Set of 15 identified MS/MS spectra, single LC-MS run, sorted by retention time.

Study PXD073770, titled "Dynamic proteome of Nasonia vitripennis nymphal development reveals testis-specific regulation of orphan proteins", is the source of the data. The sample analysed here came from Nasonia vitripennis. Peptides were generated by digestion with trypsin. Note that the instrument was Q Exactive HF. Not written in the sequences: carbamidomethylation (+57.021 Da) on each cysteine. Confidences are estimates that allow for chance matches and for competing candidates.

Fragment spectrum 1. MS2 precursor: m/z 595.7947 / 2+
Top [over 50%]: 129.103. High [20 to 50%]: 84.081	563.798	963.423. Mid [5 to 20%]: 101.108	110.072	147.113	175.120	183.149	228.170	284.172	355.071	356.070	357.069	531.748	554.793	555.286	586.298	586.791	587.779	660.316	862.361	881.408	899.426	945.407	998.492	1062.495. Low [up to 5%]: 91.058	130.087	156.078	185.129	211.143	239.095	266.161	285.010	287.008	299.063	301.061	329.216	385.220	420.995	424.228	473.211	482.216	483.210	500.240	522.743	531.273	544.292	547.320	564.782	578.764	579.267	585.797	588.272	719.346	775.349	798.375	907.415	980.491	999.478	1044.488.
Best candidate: KVTSDM[+15.9949]QTHK - 99%
Molecular formula: C48H83N15O18S
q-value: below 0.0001
Fragment annotation:
ion	m/z
y1	147.113
y2	284.172
y3	385.220
y5	660.316
y6	775.349
y7	862.361
y8	963.423
y8++	482.216
y9	1062.495
y9++	531.748
b2	228.170
b3	329.216
b5	531.273
b8	907.415
b9	1044.488
b9++	522.743
y1-H2O	129.103
y1-NH3	130.087
y2-H2O	266.161
y7-CH4SO	798.375
y8-CH4SO	899.426
y8-H2O	945.407
y8-H2O++	473.211
y9-CH4SO	998.492
b2-NH3	211.143
a1	101.108
prec-CH4SO++	563.798
prec-H2O++	586.791
K-NH3 immonium	84.081
H immonium	110.072

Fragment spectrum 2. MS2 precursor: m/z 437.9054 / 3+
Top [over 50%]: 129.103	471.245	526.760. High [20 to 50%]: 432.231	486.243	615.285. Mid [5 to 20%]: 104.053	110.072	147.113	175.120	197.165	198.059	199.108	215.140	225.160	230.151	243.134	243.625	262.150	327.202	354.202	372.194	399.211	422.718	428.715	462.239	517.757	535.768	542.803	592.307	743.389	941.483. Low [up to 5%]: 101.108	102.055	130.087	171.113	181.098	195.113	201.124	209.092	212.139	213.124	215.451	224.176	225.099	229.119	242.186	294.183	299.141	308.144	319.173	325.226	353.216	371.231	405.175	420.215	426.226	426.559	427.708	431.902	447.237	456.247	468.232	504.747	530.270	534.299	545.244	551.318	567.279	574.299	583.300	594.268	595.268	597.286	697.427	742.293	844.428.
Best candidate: KIEPTKESHSR - 99%
Molecular formula: C55H94N18O19
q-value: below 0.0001
Fragment annotation:
ion	m/z
y1	175.120
y2	262.150
y3	399.211
y4	486.243
y4++	243.625
y5	615.285
y5++	308.144
y6	743.389
y6++	372.194
y7	844.428
y7++	422.718
y8	941.483
y8++	471.245
y9++	535.768
y10++	592.307
b2	242.186
b3	371.231
b6	697.427
y4-H2O	468.232
y5-H2O++	299.141
y8-H2O++	462.239
y9-H2O++	526.760
y10-H2O++	583.300
b2-H2O	224.176
b2-NH3	225.160
b3-H2O	353.216
b3-NH3	354.202
b5-H2O	551.318
a1	101.108
prec-H2O+++	431.902
prec-NH3+++	432.231
internal-PT-CO	171.113
internal-PT-H2O	181.098
internal-PT	199.108
internal-TK-H2O	212.139
internal-IE-CO	215.140
internal-SH	225.099
internal-TK	230.151
internal-IE	243.134
internal-PTK	327.202
internal-EPTK	456.247
E immonium	102.055
H immonium	110.072

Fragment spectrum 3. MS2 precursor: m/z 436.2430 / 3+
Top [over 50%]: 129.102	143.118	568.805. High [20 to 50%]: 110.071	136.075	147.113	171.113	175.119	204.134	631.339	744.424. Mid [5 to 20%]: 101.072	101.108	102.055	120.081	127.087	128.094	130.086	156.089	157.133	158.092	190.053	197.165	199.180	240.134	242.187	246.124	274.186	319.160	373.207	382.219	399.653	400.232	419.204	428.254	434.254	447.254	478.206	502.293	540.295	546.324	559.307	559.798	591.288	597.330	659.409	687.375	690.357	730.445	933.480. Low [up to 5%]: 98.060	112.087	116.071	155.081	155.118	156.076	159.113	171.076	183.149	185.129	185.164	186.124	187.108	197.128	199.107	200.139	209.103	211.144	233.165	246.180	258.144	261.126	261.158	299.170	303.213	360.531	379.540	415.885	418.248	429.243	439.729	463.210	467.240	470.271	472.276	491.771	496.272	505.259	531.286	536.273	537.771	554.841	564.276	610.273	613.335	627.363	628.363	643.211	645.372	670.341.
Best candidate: GLGPDHALVKDGK - 99%
Molecular formula: C57H95N17O18
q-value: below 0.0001
Fragment annotation:
ion	m/z
y1	147.113
y2	204.134
y3	319.160
y4	447.254
y5	546.324
y6	659.409
y7	730.445
y8++	434.254
y9++	491.771
y10++	540.295
y10+++	360.531
y11++	568.805
y11+++	379.540
b2	171.113
y1-H2O	129.102
y1-NH3	130.086
y2-H2O	186.124
y2-NH3	187.108
y4-H2O	429.243
y10-H2O++	531.286
y11-H2O++	559.798
a2	143.118
a3	200.139
K immonium	101.108
H immonium	110.071

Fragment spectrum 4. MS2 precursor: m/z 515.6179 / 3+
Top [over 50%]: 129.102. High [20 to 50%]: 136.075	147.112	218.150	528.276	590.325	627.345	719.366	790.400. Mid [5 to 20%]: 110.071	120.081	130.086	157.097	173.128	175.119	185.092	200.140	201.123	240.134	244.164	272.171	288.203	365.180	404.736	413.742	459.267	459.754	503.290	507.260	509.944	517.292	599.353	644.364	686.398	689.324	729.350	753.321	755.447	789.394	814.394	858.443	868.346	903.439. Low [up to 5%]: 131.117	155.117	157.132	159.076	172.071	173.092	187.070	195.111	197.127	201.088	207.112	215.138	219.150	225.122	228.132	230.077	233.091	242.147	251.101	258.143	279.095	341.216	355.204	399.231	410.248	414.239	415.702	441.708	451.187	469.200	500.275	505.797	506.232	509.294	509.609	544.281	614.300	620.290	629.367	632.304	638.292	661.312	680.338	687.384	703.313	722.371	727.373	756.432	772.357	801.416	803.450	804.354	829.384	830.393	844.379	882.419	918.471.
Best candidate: RLEEVKAESSQLR - 99%
Molecular formula: C64H113N21O23
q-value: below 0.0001
Fragment annotation:
ion	m/z
y1	175.119
y2	288.203
y4	503.290
y5	590.325
y6	719.366
y7	790.400
y8++	459.754
b3	399.231
b4	528.276
b5	627.345
b7++	413.742
b7-H2O++	404.736
a5	599.353
prec-H2O+++	509.609
prec-NH3+++	509.944

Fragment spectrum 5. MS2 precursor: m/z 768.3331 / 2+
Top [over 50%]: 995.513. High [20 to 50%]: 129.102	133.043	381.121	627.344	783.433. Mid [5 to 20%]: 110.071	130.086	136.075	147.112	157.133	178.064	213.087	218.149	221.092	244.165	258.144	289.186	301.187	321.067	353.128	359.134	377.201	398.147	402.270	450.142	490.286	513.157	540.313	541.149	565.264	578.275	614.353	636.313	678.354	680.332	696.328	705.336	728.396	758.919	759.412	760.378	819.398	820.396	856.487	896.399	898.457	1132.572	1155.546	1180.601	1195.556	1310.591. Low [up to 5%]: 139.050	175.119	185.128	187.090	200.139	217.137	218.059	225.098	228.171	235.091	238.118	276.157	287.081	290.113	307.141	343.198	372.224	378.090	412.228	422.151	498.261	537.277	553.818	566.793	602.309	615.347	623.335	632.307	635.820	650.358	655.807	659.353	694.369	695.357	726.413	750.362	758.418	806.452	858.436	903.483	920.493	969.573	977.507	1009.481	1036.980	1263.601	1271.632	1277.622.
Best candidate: YGCCPDGVSPAAGPK - 99%
Molecular formula: C64H98N18O22S2
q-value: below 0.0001
Fragment annotation:
ion	m/z
y1	147.112
y2	244.165
y3	301.187
y4	372.224
y6	540.313
y7	627.344
y8	726.413
y9	783.433
y10	898.457
y11	995.513
y11++	498.261
y12	1155.546
y12++	578.275
b2	221.092
b3	381.121
b4	541.149
y1-H2O	129.102
y1-NH3	130.086
y11-H2O	977.507
a3	353.128
a4	513.157
internal-GCC	378.090
C(cam) immonium	133.043
Y immonium	136.075
Looks chimeric with: ALQDHLKNPDIAAK (2+), giving b2 185.128, y2 218.149, y3 289.186, y4 402.270, y6 614.353, b6 678.354, y7 728.396, b7 806.452, y8 856.487, b8 920.493, y9 969.573, b10 1132.572

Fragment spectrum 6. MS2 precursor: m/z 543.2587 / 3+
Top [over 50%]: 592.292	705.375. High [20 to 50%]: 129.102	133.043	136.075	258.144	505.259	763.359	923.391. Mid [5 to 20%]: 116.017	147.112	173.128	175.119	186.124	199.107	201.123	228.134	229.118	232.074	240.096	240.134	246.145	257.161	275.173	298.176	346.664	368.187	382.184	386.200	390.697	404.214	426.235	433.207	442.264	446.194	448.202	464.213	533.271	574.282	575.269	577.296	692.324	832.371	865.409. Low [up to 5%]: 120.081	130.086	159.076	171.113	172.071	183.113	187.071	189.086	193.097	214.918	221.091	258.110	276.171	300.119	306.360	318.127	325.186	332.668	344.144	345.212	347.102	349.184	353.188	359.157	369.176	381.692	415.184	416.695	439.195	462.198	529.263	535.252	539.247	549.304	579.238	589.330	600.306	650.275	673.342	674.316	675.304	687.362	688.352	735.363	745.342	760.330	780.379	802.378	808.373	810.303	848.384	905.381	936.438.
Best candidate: YGKDIDACLSTEQK - 99%
Molecular formula: C68H110N18O26S
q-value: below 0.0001
Fragment annotation:
ion	m/z
y1	147.112
y2	275.173
y3	404.214
y4	505.259
y5	592.292
y6	705.375
y6++	353.188
y7	865.409
y7++	433.207
y8	936.438
b2	221.091
b3	349.184
b4	464.213
b5	577.296
b6	692.324
b6++	346.664
b7	763.359
b7++	382.184
b8	923.391
b8++	462.198
y1-H2O	129.102
y1-NH3	130.086
y2-H2O	257.161
y2-NH3	258.144
y3-H2O	386.200
y5-H2O	574.282
y5-NH3	575.269
y6-H2O	687.362
y6-NH3	688.352
y7-NH3	848.384
b6-H2O	674.316
b6-NH3	675.304
b7-H2O	745.342
b8-H2O	905.381
a2	193.097
a5	549.304
a7	735.363
internal-DA-CO	159.076
internal-LS-CO	173.128
internal-LS-H2O	183.113
internal-GK	186.124
internal-DA	187.071
internal-ST	189.086
internal-LS	201.123
internal-DI	229.118
internal-AC	232.074
internal-EQ-H2O	240.096
internal-EQ	258.110
internal-STE-H2O	300.119
internal-STE	318.127
internal-DID	344.144
internal-DAC	347.102
internal-TEQ	359.157
internal-DIDA	415.184
C(cam) immonium	133.043
Y immonium	136.075

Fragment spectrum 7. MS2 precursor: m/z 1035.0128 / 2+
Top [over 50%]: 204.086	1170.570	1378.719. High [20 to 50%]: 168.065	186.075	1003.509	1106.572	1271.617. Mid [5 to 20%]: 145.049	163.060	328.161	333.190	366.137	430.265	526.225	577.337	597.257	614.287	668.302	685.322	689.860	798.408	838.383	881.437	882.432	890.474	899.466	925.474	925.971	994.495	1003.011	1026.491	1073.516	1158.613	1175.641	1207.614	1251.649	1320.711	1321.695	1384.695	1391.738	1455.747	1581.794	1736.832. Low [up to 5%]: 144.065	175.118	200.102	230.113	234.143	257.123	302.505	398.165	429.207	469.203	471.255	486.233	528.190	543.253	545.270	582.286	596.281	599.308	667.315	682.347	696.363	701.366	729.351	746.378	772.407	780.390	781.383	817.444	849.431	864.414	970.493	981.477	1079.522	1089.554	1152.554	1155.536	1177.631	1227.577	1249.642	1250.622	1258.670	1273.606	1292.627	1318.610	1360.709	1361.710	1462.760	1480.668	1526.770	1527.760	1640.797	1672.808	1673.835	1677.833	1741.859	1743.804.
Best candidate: AQQTNAAITPPGM[+15.9949]ARPDWK - 99%
Molecular formula: C89H141N27O28S
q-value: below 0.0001
Fragment annotation:
ion	m/z
y2	333.190
y4	545.270
y5	701.366
y6	772.407
y9	1073.516
y10	1170.570
y11	1271.617
y12	1384.695
y13	1455.747
y14	1526.770
y16	1741.859
b2	200.102
b3	328.161
b4	429.207
b5	543.253
b6	614.287
b7	685.322
b8	798.408
b17	1736.832
y10-CH4SO	1106.572
y10-H2O	1152.554
y11-CH4SO	1207.614
y13-CH4SO	1391.738
b5-NH3	526.225
b6-H2O	596.281
b6-NH3	597.257
b7-H2O	667.315
b7-NH3	668.302
b8-H2O	780.390
b8-NH3	781.383
b9-H2O	881.437
b9-NH3	882.432
prec-CH4SO++	1003.011
prec-NH3++	1026.491
internal-NAA	257.123
prec-CH4SO++ isotope	1003.509

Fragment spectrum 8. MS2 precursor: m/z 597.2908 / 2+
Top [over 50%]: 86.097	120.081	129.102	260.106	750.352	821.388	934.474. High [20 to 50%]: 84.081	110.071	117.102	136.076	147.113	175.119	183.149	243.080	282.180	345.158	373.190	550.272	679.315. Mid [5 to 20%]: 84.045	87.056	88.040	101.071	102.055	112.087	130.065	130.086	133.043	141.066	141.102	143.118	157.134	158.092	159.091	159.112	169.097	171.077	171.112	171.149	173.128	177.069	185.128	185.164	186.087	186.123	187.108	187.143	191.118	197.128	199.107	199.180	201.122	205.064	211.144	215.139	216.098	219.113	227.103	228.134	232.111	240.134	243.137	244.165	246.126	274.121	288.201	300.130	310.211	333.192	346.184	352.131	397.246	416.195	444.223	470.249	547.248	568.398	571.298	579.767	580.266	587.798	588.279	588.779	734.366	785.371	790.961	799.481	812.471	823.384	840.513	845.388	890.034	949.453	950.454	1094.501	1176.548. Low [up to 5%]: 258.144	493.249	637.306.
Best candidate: VCLAAEGFGNR - 99%
Molecular formula: C50H80N16O16S
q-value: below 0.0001
Fragment annotation:
ion	m/z
y1	175.119
y3	346.184
y4	493.249
y5	550.272
y6	679.315
y7	750.352
y8	821.388
y9	934.474
y10	1094.501
b2	260.106
b3	373.190
b4	444.223
y1-NH3	158.092
a2	232.111
prec-H2O++	588.279
prec-NH3++	588.779
internal-LA-CO	157.134
internal-LA	185.128
internal-CL-CO	246.126
internal-CL	274.121
internal-CLA	345.158
internal-CLAA	416.195
E-H2O immonium	84.045
L/I immonium	86.097
N immonium	87.056
E immonium	102.055
R-NH3 immonium	112.087
F immonium	120.081
C(cam) immonium	133.043
Looks chimeric with: M[+15.9949]GFSTAPESQYTHWK (3+), giving y1 147.113, b2 205.064, y2 333.192, b3 352.131, y3 470.249, y4 571.298, y5 734.366, y7 949.453

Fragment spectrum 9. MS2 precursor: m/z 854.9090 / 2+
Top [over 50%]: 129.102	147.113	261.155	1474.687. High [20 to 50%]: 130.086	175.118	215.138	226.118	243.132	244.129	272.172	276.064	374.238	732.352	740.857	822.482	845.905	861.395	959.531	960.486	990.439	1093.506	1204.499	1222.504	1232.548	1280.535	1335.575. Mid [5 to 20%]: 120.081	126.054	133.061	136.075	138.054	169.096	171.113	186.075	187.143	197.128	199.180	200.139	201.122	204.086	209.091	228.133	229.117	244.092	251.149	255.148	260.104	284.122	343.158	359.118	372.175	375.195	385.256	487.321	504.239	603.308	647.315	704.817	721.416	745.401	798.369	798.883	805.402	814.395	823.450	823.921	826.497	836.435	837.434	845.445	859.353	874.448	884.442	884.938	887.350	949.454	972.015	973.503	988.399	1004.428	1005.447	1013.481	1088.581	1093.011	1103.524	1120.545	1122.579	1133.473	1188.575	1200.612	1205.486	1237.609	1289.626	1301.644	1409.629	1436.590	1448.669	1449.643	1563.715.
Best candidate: IDNEDYHTSFILNK - 99%
Molecular formula: C76H113N19O26
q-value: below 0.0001
Fragment annotation:
ion	m/z
y1	147.113
y2	261.155
y3	374.238
y4	487.321
y6	721.416
y7	822.482
y8	959.531
y9	1122.579
y10	1237.609
y12++	740.857
y13++	798.369
b2	229.117
b3	343.158
b7	887.350
b8	988.399
b10	1222.504
b11	1335.575
b12	1448.669
y1-H2O	129.102
y1-NH3	130.086
y2-NH3	244.129
y12-NH3++	732.352
b10-H2O	1204.499
b10-NH3	1205.486
a2	201.122
a7	859.353
prec-H2O++	845.905
internal-DNE	359.118
F immonium	120.081
Y immonium	136.075

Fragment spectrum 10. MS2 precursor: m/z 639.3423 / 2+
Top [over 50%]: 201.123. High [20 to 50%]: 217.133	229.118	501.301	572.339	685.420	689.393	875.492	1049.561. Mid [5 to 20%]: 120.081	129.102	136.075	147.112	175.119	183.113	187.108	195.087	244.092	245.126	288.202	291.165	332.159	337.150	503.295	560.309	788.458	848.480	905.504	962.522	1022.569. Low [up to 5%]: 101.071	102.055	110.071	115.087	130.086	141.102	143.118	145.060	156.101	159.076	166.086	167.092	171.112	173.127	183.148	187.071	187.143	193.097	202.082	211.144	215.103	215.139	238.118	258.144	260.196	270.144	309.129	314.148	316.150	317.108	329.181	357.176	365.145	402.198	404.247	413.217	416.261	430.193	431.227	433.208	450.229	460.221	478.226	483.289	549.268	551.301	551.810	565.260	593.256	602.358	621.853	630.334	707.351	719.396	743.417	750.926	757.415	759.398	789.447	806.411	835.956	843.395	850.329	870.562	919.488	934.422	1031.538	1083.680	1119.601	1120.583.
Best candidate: DISGGYLAPIGSK - 99%
Molecular formula: C57H92N14O19
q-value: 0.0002
Fragment annotation:
ion	m/z
y1	147.112
y3	291.165
y4	404.247
y5	501.301
y6	572.339
y7	685.420
y8	848.480
y9	905.504
y10	962.522
y11	1049.561
b2	229.118
b3	316.150
b5	430.193
b6	593.256
y1-H2O	129.102
y1-NH3	130.086
y5-H2O	483.289
y11-H2O	1031.538
a2	201.123
a5	402.198
a6	565.260
prec-H2O++	630.334
internal-IG-CO	143.118
internal-SG	145.060
internal-IG	171.112
internal-PI-CO	183.148
internal-SGG	202.082
internal-PI	211.144
internal-ISG	258.144
internal-SGGY	365.145
Y immonium	136.075

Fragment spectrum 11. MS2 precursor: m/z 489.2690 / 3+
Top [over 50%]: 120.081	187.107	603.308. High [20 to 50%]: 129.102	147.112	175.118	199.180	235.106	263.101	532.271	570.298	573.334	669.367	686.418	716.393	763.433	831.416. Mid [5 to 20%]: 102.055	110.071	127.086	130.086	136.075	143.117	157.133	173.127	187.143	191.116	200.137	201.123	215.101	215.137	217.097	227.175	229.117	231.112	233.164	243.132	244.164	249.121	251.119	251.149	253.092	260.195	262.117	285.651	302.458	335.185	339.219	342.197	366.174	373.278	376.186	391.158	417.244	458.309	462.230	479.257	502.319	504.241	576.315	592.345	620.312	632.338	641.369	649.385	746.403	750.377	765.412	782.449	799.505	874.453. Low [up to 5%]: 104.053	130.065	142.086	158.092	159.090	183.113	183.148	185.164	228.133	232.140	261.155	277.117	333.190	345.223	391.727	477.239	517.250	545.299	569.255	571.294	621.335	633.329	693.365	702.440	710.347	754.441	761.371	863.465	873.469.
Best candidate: LLDHLLEGLSNNK - 90%
Molecular formula: C64H108N18O21
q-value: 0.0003
Fragment annotation:
ion	m/z
y1	147.112
y2	261.155
y4	462.230
y6	632.338
y7	761.371
y8	874.453
y11++	620.312
b2	227.175
b3	342.197
b4	479.257
b5	592.345
y1-H2O	129.102
y1-NH3	130.086
b8-H2O	873.469
a2	199.180
E immonium	102.055
H immonium	110.071
Looks chimeric with: FDIADLER (2+), giving y1 175.118, b2 263.101, b3 376.186, y3 417.244, y4 532.271, y5 603.308, y6 716.393, y7 831.416

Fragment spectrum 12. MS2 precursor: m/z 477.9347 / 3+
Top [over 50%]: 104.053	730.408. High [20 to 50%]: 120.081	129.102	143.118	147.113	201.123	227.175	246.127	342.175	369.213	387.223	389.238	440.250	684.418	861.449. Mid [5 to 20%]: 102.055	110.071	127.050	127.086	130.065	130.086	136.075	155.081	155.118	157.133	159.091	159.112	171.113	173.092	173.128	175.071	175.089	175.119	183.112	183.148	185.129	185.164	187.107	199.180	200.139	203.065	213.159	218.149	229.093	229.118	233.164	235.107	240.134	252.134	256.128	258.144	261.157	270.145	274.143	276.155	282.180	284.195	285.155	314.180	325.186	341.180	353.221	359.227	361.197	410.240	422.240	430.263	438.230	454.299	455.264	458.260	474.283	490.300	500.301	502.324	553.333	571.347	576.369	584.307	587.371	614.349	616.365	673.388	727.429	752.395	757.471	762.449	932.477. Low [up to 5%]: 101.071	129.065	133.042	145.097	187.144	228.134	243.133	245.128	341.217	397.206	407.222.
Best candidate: ISSVLAMGGNLIEK - 99%
Molecular formula: C62H110N16O20S
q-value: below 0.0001
Fragment annotation:
ion	m/z
y1	147.113
y2	276.155
y3	389.238
y4	502.324
y5	616.365
y6	673.388
y7	730.408
y8	861.449
b2	201.123
b4	387.223
b6	571.347
y1-H2O	129.102
y1-NH3	130.086
y2-H2O	258.144
b2-H2O	183.112
b3-H2O	270.145
b4-H2O	369.213
b6-H2O	553.333
a2	173.128
a4	359.227
internal-GGN	229.093
internal-VLA	284.195
internal-GNL	285.155
internal-NLI	341.217
internal-GGNL	342.175
E immonium	102.055
M immonium	104.053

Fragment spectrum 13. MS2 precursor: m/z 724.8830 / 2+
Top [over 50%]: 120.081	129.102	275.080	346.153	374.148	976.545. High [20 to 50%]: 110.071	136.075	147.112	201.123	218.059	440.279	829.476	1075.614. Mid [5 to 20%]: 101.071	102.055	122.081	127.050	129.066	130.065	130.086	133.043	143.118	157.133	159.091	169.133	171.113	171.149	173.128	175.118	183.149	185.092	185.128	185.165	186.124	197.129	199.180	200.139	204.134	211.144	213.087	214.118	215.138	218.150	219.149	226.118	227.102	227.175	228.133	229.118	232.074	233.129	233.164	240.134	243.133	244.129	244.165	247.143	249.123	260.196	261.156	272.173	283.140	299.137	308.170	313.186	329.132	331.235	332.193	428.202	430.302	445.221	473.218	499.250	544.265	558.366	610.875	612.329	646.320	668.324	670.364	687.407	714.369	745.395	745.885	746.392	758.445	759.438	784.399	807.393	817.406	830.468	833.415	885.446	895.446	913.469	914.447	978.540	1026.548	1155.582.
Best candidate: CGGVVFAAEQVLAK - 99%
Molecular formula: C64H105N17O19S
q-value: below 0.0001
Fragment annotation:
ion	m/z
y1	147.112
y2	218.150
y3	331.235
y4	430.302
y5	558.366
y6	687.407
y7	758.445
y8	829.476
y9	976.545
y10	1075.614
b2	218.059
b3	275.080
b4	374.148
b5	473.218
y1-H2O	129.102
y1-NH3	130.086
y2-H2O	200.139
y2-NH3	201.123
a1	133.043
a4	346.153
a5	445.221
internal-GGV	214.118
internal-GGVV	313.186
Q immonium	101.071
E immonium	102.055
F immonium	120.081

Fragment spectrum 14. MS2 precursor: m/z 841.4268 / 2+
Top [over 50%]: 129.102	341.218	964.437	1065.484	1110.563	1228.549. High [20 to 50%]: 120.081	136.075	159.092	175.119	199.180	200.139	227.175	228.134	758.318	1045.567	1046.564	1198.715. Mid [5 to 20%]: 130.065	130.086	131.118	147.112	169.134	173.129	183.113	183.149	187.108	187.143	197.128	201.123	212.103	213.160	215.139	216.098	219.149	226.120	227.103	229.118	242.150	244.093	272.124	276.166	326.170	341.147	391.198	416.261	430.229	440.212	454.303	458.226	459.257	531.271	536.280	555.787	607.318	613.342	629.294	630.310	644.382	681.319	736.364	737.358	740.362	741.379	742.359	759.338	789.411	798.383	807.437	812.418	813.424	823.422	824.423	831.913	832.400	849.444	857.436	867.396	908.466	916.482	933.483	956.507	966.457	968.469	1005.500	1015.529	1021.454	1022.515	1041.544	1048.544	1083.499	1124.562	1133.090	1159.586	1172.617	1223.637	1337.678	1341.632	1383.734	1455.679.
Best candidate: ILNLYTPADEFETR - 99%
Molecular formula: C76H116N18O25
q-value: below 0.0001
Fragment annotation:
ion	m/z
y1	175.119
y2	276.166
y5	681.319
y8	964.437
y9	1065.484
y10	1228.549
y11	1341.632
y12	1455.679
b2	227.175
b3	341.218
b4	454.303
a2	199.180
internal-NLY	391.198
F immonium	120.081
Y immonium	136.075
Looks chimeric with: RELDDEPIDVDSLNTYEVLQR (3+), giving y3 416.261, y6 807.437, b8 968.469, b9 1083.499

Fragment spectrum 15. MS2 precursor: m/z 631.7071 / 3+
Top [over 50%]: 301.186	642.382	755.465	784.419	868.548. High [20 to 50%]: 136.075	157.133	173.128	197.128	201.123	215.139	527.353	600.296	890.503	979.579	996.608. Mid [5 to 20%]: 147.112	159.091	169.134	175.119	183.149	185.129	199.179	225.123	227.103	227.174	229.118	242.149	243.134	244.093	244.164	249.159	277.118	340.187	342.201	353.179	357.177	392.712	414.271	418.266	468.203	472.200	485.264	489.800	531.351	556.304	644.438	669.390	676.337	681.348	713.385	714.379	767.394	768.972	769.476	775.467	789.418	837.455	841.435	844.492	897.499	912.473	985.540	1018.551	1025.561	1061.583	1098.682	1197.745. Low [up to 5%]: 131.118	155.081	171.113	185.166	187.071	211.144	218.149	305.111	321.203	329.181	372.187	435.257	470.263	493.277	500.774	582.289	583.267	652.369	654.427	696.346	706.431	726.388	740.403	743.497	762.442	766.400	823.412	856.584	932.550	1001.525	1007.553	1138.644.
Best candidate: AIKNEIDIQLLDLLGPK - 99%
Molecular formula: C86H149N21O26
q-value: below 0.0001
Fragment annotation:
ion	m/z
y1	147.112
y2	244.164
y3	301.186
y4	414.271
y5	527.353
y6	642.382
y7	755.465
y8	868.548
y9	996.608
b2	185.129
b5	556.304
b6	669.390
b7	784.419
b7++	392.712
b8	897.499
b9	1025.561
b10	1138.644
y9-NH3	979.579
y9-H2O++	489.800
b6-NH3	652.369
b7-H2O	766.400
b7-NH3	767.394
b9-H2O	1007.553
a2	157.133
internal-GP	155.081
internal-LG	171.113
internal-LL-CO	199.179
internal-ID-CO	201.123
internal-EI-CO	215.139
internal-EI-H2O	225.123
internal-LL	227.174
internal-ID	229.118
internal-IQ	242.149
internal-EI	243.134
internal-NE	244.093
internal-IDI	342.201
internal-NEI	357.177
internal-KNE	372.187
internal-IDIQ	470.263
internal-NEID	472.200